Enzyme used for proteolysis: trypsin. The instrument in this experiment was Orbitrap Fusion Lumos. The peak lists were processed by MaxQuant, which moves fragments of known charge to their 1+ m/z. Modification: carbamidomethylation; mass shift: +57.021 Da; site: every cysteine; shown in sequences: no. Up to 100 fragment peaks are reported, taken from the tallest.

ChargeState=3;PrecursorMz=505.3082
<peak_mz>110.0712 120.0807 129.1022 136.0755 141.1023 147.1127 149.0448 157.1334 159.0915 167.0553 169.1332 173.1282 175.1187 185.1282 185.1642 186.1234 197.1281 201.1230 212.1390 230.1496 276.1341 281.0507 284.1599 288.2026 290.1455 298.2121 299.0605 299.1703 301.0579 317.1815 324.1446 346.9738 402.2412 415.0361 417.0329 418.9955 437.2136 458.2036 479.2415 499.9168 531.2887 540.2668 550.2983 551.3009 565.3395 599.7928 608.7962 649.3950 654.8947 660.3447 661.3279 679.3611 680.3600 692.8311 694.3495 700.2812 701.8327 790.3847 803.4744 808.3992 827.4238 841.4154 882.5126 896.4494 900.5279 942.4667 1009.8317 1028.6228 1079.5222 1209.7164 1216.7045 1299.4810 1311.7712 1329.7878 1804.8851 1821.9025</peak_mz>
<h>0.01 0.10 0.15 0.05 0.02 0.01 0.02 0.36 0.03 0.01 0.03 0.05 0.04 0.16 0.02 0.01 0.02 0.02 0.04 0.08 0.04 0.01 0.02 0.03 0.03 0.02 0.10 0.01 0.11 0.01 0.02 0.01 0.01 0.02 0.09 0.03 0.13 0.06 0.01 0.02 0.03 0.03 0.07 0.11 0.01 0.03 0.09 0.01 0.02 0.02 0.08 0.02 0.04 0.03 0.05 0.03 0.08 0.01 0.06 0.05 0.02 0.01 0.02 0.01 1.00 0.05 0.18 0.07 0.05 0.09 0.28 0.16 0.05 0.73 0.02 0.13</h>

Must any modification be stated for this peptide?
No reportable modification.

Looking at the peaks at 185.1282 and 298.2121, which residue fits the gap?
The difference is 113.0839, which corresponds to leucine or isoleucine (L/I), residue mass 113.0841.

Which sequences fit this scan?
AILSTKPPGTFLLR [confident, 99%]

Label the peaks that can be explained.
imm. F 120.0807 | a2 157.1334 | LS-28 internal 173.1282 | y1 175.1187 | b2 185.1282 | LS internal 201.1230 | TK-18 internal 212.1390 | TK internal 230.1496 | y2 288.2026 | b3 298.2121 | STK-18 internal 299.1703 | STK internal 317.1815 | y7^2+ 402.2412 | y10^2+ 565.3395 | y7 803.4744 | y8-18 882.5126 | y8 900.5279 | y9 1028.6228 | y11 1216.7045 | y12-18 1311.7712 | y12 1329.7878